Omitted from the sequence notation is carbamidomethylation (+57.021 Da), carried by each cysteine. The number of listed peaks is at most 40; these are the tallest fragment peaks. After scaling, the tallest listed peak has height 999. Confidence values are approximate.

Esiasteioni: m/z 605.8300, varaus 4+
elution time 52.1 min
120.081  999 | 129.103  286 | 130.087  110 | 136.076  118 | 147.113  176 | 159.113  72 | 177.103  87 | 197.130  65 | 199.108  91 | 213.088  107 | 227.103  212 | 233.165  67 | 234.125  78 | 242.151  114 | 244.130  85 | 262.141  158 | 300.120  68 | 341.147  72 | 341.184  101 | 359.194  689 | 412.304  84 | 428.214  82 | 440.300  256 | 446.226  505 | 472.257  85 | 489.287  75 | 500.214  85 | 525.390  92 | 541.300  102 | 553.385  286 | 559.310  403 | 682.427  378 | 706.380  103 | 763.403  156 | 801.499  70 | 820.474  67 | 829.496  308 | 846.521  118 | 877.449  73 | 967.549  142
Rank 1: GRLIIEFKVNFPENGFLSPDK
Conf.: 99%
PTMs: none
Precursor mass error: +0.4 ppm
From protein: DnaJ homolog subfamily A member 1 (DNAJA1, P31689)
Species: Homo sapiens
Explained peaks:
immonium F: 120.081
y1-H2O: 129.103
y1-NH3: 130.087
y1: 147.113
internal PE-CO: 199.108
internal PD: 213.088
internal PE: 227.103
y2-H2O: 244.130
y2: 262.141
internal SPD: 300.120
internal PEN: 341.147
y3-H2O: 341.184
y3: 359.194
a4: 412.304
y4-H2O: 428.214
b4: 440.300
y4: 446.226
internal FKVN: 489.287
a5: 525.390
y5-H2O: 541.300
b5: 553.385
y5: 559.310
b6: 682.427
y6: 706.380
y7: 763.403
a7: 801.499
b7: 829.496
y8: 877.449

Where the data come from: Sample origin: Homo sapiens. The protease used was trypsin. How were the ions fragmented? By HCD.